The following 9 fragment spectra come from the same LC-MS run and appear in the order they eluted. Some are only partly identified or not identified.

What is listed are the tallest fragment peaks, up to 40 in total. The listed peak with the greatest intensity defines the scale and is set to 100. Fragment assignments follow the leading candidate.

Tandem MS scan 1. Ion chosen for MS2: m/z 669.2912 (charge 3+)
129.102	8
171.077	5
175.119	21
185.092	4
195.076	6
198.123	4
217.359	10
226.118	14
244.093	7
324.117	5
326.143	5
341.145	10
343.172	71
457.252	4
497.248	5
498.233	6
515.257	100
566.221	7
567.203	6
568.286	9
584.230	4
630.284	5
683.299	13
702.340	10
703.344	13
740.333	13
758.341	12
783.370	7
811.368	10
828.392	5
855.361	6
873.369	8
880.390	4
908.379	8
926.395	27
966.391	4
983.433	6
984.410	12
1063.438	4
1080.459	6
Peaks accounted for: no ion series assigned
Top hit: unassigned
Measured neutral mass: 2004.852 Da

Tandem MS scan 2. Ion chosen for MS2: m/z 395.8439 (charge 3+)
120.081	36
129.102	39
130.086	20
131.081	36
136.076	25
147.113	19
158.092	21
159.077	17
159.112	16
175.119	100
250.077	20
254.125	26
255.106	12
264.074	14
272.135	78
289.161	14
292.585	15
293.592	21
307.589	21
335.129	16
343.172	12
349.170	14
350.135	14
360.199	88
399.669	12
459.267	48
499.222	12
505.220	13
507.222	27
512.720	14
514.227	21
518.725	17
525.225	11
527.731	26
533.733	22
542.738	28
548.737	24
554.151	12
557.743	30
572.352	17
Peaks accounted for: [(175.12, "y1"), (289.16, "y2"), (360.20, "y3"), (459.27, "y4"), (572.35, "y5"), (514.23, "y9²⁺"), (557.74, "y10²⁺"), (159.08, "b2"), (158.09, "y1-NH3"), (272.14, "y2-NH3"), (343.17, "y3-NH3"), (505.22, "y9-H2O²⁺"), (548.74, "y10-H2O²⁺"), (131.08, "a2")]
Top hit: ASSNESLVANR + a calcium ion in place of two protons (+37.947 Da) (site open) (prob. 0.90)
Measured neutral mass: 1184.510 Da

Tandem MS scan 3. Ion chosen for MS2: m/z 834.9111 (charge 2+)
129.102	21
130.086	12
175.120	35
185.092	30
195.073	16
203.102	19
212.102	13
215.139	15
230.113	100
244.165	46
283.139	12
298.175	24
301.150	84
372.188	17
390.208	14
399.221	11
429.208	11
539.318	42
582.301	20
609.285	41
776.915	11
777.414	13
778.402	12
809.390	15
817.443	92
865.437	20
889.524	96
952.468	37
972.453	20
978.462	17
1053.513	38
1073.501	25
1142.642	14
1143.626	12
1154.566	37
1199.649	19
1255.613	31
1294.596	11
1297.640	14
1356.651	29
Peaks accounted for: [(244.17, "y2"), (539.32, "y5"), (889.52, "y8"), (1297.64, "y12"), (230.11, "b2"), (301.15, "b3"), (372.19, "b4"), (429.21, "b5"), (129.10, "y1-H2O"), (130.09, "y1-NH3"), (1199.65, "y12-H3PO4"), (212.10, "b2-H2O"), (283.14, "b3-H2O"), (185.09, "internal PS")]
Top hit: TQAAGPSS[Phospho]PPRPPTPK (prob. 0.75); TQAAGPS[Phospho]SPPRPPTPK (prob. 0.10)
The fragments leave the site open.
Measured neutral mass: 1667.808 Da

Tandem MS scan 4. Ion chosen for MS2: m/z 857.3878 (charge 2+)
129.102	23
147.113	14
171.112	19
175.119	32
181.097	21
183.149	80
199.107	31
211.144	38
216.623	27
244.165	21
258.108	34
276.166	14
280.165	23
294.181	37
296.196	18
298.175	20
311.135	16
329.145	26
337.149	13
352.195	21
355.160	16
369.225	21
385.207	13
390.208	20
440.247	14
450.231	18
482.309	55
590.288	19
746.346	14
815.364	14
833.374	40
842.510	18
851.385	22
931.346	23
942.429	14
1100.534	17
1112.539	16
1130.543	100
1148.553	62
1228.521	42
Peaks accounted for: [(175.12, "y1"), (276.17, "y2"), (390.21, "y3"), (590.29, "y5"), (931.35, "y8"), (1228.52, "y11"), (746.35, "y7-H3PO4"), (833.37, "y8-H3PO4"), (1130.54, "y11-H3PO4"), (258.11, "b3-H2O"), (355.16, "b4-H2O"), (280.17, "internal PTV-H2O"), (298.18, "internal PTV"), (385.21, "internal PTVS")]
Top hit: SSTPLPTVSSS[Phospho]AENTR (prob. 0.45); SSTPLPTVSS[Phospho]SAENTR (prob. 0.35); SSTPLPTVS[Phospho]SSAENTR (prob. 0.10)
The fragments leave the site open.
Measured neutral mass: 1712.761 Da

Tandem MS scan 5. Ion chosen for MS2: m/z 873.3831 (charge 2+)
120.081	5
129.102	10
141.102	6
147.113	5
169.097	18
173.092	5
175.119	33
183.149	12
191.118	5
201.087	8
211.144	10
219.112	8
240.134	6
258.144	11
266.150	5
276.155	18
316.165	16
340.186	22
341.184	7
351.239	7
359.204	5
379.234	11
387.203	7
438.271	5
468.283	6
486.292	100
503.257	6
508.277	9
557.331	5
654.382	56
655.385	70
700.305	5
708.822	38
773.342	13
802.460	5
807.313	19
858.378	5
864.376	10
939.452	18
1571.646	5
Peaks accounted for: no ion series assigned
Top hit: no reliable match
Measured neutral mass: 1744.752 Da

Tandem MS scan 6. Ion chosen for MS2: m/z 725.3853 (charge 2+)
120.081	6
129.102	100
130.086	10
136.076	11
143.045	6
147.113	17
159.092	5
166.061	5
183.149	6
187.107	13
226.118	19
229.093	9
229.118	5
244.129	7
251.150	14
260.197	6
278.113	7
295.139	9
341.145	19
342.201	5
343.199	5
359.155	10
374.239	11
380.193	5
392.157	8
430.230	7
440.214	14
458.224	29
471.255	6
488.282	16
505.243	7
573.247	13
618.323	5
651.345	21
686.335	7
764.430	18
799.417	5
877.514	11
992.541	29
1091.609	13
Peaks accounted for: [(147.11, "y1"), (260.20, "y2"), (374.24, "y3"), (488.28, "y4"), (651.35, "y5"), (764.43, "y6"), (877.51, "y7"), (992.54, "y8"), (1091.61, "y9"), (359.16, "b3"), (458.22, "b4"), (573.25, "b5"), (686.34, "b6"), (799.42, "b7"), (129.10, "y1-H2O"), (130.09, "y1-NH3"), (471.26, "y4-NH3"), (341.15, "b3-H2O"), (440.21, "b4-H2O"), (430.23, "a4"), (229.09, "internal NN"), (229.12, "internal DI"), (278.11, "internal YN"), (342.20, "internal DIL"), (392.16, "internal YNN"), (505.24, "internal LYNN"), (136.08, "immonium Y")]
Top hit: GDK[Carboxymethyl]VDILYNNIK (prob. 0.70); anything else (prob. 0.30)
Measured neutral mass: 1448.756 Da

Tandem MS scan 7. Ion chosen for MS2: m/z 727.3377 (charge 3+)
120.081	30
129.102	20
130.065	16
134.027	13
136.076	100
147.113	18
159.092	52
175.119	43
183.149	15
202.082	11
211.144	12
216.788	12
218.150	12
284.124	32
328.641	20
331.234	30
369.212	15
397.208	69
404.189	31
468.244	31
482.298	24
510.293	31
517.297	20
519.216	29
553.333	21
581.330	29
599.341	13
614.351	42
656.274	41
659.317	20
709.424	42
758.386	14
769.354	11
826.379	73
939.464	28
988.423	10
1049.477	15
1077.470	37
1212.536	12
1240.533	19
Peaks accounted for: [(175.12, "y1"), (404.19, "y3"), (519.22, "y4"), (656.27, "y5"), (328.64, "y5²⁺"), (769.35, "y6"), (826.38, "y7"), (939.46, "y8"), (659.32, "b5"), (758.39, "b6"), (1077.47, "b9"), (1240.53, "b10"), (988.42, "b8-H2O"), (1049.48, "a9"), (1212.54, "a10"), (136.08, "immonium Y")]
Top hit: LRVC[+58.0055]EVC[+58.0055]SAYLGLHDNDR as its M+1 isotope (prob. 0.90)
Measured neutral mass: 2178.991 Da (M+1 peak)

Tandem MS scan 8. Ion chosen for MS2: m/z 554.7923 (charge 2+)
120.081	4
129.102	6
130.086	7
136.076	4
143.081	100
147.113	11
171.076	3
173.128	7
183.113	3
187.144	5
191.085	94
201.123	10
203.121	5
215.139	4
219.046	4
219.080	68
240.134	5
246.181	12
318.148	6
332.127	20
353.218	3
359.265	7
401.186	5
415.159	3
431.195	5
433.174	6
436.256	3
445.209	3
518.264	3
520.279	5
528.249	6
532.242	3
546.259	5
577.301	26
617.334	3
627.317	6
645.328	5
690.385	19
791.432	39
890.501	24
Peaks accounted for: [(147.11, "y1"), (246.18, "y2"), (359.27, "y3"), (520.28, "y4"), (577.30, "y5"), (690.39, "y6"), (791.43, "y7"), (890.50, "y8"), (219.08, "b2"), (318.15, "b3"), (129.10, "y1-H2O"), (130.09, "y1-NH3"), (401.19, "b4-H2O"), (191.09, "a2"), (173.13, "internal VT-CO"), (183.11, "internal VT-H2O"), (187.14, "internal TL-CO"), (201.12, "internal VT"), (215.14, "internal TL"), (332.13, "internal LGC[+58.0055]"), (431.20, "internal GC[+58.0055]LV"), (433.17, "internal TLGC[+58.0055]"), (445.21, "internal LGC[+58.0055]L")]
Top hit: SMVTLGC[+58.0055]LVK (prob. 0.90)
Measured neutral mass: 1107.570 Da

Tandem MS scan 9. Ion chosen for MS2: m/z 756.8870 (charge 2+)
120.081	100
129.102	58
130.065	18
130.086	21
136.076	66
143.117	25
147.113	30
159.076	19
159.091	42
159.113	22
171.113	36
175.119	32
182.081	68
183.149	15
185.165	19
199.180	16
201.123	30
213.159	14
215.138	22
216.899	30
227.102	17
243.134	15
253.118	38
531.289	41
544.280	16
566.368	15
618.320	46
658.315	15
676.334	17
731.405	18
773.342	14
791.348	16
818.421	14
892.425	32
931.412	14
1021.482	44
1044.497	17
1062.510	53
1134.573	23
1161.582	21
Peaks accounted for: [(182.08, "y1"), (253.12, "y2"), (676.33, "b6"), (791.35, "b7"), (1062.51, "b10"), (1161.58, "b11"), (658.32, "b6-H2O"), (773.34, "b7-H2O"), (1044.50, "b10-H2O"), (159.08, "a2"), (120.08, "immonium F"), (136.08, "immonium Y")]
Top hit: EGFDKVDISAVVAY (prob. 0.90)
Formula: C69H105N15O23
Backbone bonds with an ion: 6 of 13
Measured neutral mass: 1511.759 Da

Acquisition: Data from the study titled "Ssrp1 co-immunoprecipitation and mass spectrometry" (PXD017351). Organism of origin: Mus musculus. The study asks how the histone H2A/H2B chaperone FACT silences endogenous retroviruses in mouse embryonic stem cells. To find Ssrp1 interaction partners, HA-tagged Ssrp1 was immunoprecipitated from mouse embryonic stem cells and compared with cells expressing the HA tag alone. Anti-HA magnetic bead immunoprecipitation from cell lysates, SDS elution, SDS-PAGE, digestion and labelling; EASY-nLC 1200 coupled to Q Exactive HF-X; searched with Proteome Discoverer 2.2. Conditions of this sample: strain: E14 embryonic stem cells; material: cells; treatment: bait: 3HA-Ssrp1; extract: anti-HA immunoprecipitation. Peptides were generated by digestion with trypsin. Method used for fragmentation: HCD.